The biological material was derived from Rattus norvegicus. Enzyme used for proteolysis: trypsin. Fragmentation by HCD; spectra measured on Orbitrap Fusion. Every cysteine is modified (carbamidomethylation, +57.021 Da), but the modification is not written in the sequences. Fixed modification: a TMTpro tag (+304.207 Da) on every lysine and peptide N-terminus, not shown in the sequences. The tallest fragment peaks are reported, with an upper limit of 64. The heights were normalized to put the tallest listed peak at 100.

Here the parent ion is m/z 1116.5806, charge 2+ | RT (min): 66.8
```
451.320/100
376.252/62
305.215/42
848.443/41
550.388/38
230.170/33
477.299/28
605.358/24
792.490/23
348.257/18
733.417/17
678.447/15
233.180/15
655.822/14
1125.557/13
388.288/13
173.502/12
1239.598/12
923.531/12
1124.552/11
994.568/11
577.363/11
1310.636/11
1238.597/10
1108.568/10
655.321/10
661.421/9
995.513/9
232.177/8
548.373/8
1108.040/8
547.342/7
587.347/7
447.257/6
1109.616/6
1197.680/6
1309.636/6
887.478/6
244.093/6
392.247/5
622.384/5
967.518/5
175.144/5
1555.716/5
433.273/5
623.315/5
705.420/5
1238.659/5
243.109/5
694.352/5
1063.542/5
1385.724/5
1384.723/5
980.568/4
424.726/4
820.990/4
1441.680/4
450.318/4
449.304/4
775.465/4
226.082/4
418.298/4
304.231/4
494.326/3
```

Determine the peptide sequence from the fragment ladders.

Charge 2+ and m/z 1116.5806 put the neutral mass of the precursor at 2231.147 Da.

The y ions, taken from the C-terminus, build up from water plus a proton (19.018):
y1 451.320: +432.302 = K(+304.21)
y2 550.388: +99.068 = V
y3 678.447: +128.059 = Q
y4 792.490: +114.043 = N
y5 923.531: +131.041 = M
y6 994.568: +71.037 = A
y 1384.723: +390.155 = a gap of unknown composition
What is left from the last y ion to MH+: 847.43 = a gap of unknown composition

Starting from a proton (1.007), the b series reads from the N-terminus:
b1 376.252: +375.245 = A with the terminal +304.21
b2 477.299: +101.047 = T
b3 605.358: +128.059 = Q
b4 733.417: +128.059 = Q
b5 848.443: +115.026 = D
b6 995.513: +147.070 = F
b7 1124.552: +129.039 = E
b8 1238.597: +114.045 = N
b9 1309.636: +71.039 = A

The matched peptide reads ATQQDFENAMNQVK and has a calculated mass of 2231.150 Da.

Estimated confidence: firm
Annotation:
mz,ion
451.320,y1+
550.388,y2+
678.447,y3+
792.490,y4+
923.531,y5+
994.568,y6+
1384.723,y9+
376.252,b1+
477.299,b2+
605.358,b3+
733.417,b4+
848.443,b5+
995.513,b6+
1124.552,b7+
1238.597,b8+
1309.636,b9+
661.421,y3-NH3+
775.465,y4-NH3+
587.347,b3-H2O+
348.257,a1+
449.304,a2+
577.363,a3+
705.420,a4+
967.518,a6+
243.109,int NQ
244.093,int QD
305.215,tag ion
1125.557,b7+ isotope
1239.598,b8+ isotope
1385.724,y9+ isotope